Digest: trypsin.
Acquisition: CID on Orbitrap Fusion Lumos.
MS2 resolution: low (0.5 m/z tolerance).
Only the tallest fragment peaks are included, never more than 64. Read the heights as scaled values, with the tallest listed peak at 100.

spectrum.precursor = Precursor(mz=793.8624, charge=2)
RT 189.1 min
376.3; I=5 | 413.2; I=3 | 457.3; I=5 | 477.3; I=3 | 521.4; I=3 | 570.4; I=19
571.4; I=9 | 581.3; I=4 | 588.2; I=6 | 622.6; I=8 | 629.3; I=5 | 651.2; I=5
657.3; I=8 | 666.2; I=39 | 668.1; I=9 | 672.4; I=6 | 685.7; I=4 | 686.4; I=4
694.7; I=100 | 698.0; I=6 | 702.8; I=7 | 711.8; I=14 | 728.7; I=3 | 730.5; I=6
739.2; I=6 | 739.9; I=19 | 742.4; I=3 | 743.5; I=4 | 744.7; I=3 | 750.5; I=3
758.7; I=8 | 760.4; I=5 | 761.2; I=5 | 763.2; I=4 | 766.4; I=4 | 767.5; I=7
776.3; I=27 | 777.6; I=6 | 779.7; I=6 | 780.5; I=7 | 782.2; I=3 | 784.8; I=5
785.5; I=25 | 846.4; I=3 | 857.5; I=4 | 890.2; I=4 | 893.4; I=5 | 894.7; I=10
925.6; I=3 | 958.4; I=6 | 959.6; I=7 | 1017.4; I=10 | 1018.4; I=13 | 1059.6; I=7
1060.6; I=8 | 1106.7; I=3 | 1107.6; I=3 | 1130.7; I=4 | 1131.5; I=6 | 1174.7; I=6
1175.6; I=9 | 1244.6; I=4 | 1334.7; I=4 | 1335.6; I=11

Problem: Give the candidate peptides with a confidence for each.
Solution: (tmt)-NLLGDDTTDC(cam)SF
Confidence: 99%

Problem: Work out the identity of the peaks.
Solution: 413.2 is y3; 457.3 is b2; 570.4 is b3; 571.4 is b3 M+1; 629.3 is y5; 742.4 is b5; 857.5 is b6; 958.4 is b7; 1017.4 is y9; 1059.6 is b8; 1174.7 is b9; 1334.7 is b10

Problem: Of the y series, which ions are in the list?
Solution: y3, y5 and y9.

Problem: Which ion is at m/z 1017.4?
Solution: Peak m/z 1017.4 -> y9: the last 9 residues (GDDTTDCSF), charge 1+.

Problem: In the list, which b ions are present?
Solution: b2, b3, b5, b6, b7, b8, b9 and b10.

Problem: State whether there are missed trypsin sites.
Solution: Missed sites: 0.